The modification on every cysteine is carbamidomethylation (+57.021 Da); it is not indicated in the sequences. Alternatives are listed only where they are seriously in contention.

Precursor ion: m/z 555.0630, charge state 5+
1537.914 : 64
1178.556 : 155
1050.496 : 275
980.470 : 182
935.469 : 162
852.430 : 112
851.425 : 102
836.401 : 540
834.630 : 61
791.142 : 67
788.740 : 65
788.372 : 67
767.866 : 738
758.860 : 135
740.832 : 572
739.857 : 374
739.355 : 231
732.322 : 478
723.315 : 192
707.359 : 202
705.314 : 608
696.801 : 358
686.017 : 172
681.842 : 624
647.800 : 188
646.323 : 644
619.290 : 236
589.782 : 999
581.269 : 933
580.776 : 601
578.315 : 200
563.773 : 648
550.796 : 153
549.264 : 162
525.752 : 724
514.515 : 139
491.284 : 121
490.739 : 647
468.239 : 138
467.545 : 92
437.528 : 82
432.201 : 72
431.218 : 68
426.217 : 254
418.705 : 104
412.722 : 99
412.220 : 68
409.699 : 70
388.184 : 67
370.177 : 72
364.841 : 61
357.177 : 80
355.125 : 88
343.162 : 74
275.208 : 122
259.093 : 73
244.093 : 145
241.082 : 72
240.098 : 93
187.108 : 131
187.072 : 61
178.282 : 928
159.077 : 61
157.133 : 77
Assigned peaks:
DA-CO internal 159.08
DA internal 187.07
EE-H2O internal 241.08
QD internal 244.09
EE internal 259.09
y2 275.21
QDV internal 343.16
LQD internal 357.18
y7-H2O 2+ 409.70
y7 2+ 418.71
b7 2+ 426.22
y11 3+ 431.22
b11 3+ 432.20
y8 2+ 468.24
b8 2+ 490.74
y4 491.28
y9 2+ 525.75
y5 578.32
y10-H2O 2+ 580.78
y10-NH3 2+ 581.27
y10 2+ 589.78
b10 2+ 619.29
y11 2+ 646.32
b11 2+ 647.80
y12 2+ 681.84
b12-NH3 2+ 696.80
b12 2+ 705.31
y6 707.36
b13-NH3 2+ 732.32
y13 2+ 739.36
y13 2+ isotope 739.86
b13 2+ 740.83
y14-H2O 2+ 758.86
y14 2+ 767.87
b14-H2O 2+ 788.37
y7 836.40
b7 851.43
y8 935.47
b8 980.47
y9 1050.50
y10 1178.56
Best hit: VKEHDEIEEQGDALQDVEESSEKK (99%)
Modified residues: none | Theoretical neutral mass: 2770.2781 Da | Precursor error: +0.2 ppm | Bonds covered: 14 of 23 | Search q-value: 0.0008 | Order not fixed by the main ion series: V1-I7, E9-Q10, S21-E22

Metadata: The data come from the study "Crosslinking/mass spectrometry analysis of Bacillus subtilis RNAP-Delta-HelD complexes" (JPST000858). Sulfo-SDA photo-crosslinking, SDS-PAGE band excision, in-gel digestion, StageTip desalting; 10% injected directly, 90% SEC-fractionated (Superdex Peptide); C18 nanoLC, Orbitrap Fusion Lumos DDA, HCD, charge 3-7+. The sample: organism: Bacillus subtilis; material: purified RNA polymerase complex; genotype: RNAP from helD and rpoE (delta) deletion strain; treatment: HelD added; extract: SEC-enriched crosslinked peptides; fraction: SEC fraction 7. Protein digestion was performed with trypsin. Acquisition was done on Orbitrap Fusion Lumos.